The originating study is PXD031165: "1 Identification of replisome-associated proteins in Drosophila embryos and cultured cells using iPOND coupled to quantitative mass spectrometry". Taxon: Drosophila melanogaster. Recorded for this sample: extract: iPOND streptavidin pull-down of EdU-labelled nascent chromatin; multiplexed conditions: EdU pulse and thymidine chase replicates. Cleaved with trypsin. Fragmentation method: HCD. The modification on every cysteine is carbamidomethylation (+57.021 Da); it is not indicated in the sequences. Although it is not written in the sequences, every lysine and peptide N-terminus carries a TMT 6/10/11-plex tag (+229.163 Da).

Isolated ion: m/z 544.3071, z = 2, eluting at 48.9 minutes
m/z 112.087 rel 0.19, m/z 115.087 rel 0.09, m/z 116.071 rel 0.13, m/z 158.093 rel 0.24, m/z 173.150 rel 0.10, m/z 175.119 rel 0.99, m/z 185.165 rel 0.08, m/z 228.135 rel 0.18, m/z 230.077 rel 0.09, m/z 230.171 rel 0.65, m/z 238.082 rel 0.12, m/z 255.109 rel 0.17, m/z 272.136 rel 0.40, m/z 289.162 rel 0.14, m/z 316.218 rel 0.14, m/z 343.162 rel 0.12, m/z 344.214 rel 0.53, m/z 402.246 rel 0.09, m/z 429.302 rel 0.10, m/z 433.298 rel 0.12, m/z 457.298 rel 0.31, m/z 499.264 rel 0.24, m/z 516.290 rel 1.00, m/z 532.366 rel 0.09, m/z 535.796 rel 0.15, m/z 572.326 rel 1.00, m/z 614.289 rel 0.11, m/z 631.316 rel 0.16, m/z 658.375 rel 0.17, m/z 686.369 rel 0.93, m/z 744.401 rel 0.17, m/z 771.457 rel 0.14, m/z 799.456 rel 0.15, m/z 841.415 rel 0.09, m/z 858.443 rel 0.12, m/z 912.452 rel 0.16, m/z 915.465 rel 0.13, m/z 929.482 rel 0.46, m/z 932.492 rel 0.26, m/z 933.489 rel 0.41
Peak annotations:
516.290,y4
572.326,b3
175.119,y1
686.369,b4
230.171,tag ion
344.214,b1
272.136,y2-NH3
457.298,b2
499.264,y4-NH3
158.093,y1-NH3
112.087,Imm-R-NH3
228.135,internal-NL
658.375,a4
744.401,y6
631.316,y5
799.456,b5
535.796,precursor-NH3²⁺
316.218,a1
289.162,y2
771.457,a5
343.162,internal-LDN
614.289,y5-NH3
429.302,a2
230.077,internal-DN
402.246,y3
Candidate: NLDNLNR
Match confidence: 0.99
PTMs: only the fixed ones
Formula: C42[13C]4H79N14[15N]O15
Error: +1.1 ppm
Explained intensity: 77%
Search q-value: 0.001